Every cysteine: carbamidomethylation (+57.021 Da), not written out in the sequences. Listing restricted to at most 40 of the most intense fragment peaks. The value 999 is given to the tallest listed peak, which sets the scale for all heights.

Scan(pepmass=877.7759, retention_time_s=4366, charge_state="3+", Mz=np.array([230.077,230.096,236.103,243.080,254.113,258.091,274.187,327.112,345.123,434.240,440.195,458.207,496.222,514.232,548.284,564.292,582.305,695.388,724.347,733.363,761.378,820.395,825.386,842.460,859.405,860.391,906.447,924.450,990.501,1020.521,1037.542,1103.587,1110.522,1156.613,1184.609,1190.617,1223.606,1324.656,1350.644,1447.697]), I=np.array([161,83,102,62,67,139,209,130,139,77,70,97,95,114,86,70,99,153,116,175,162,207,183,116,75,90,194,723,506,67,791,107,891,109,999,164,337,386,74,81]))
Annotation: y3 +WTK (434.24), y4 +N (548.28), y6 +GQ (733.36), y7 +S (820.40), y9 +IG (990.50), y10 +L (1103.59), y11 +S (1190.62), y12 +C (1350.64), y13 +P (1447.70), b2 +DN (230.08), b6 (724.35), b7 +T (825.39), b8 +V (924.45), b9 +I (1037.54), b10 +F (1184.61), y8-H2O (859.41), y8-NH3 (860.39), b9-NH3 (1020.52), a10 (1156.61), int PC-CO (230.10), int PC (258.09), int PCS-H2O (327.11), int PCS (345.12), int PCSL (458.21), int PFHTV (582.31), int PFHTVI (695.39)
Proposed sequence: DNIPFHTVIFPCSLIGSGQNWTK (99%)
Chemical formula: C120H179N31O34S
Precursor error: +4.1 ppm
Share of listed intensity explained: 66%
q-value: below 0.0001
Protein match: Methionine--tRNA ligase (metG, A0A0B7GWC0)
Apparently also in the isolation window: EMGLTIWYTAAEDVR [z=2] - y2 (274.19), y7 (761.38), y9 (1110.52), y10 (1223.61), y11 (1324.66)

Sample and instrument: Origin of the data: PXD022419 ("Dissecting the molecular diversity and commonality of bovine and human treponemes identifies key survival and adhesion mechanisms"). Recorded for this sample: organism: Treponema phagedenis; material: cell pellet. Digest: trypsin. MS used: Q Exactive.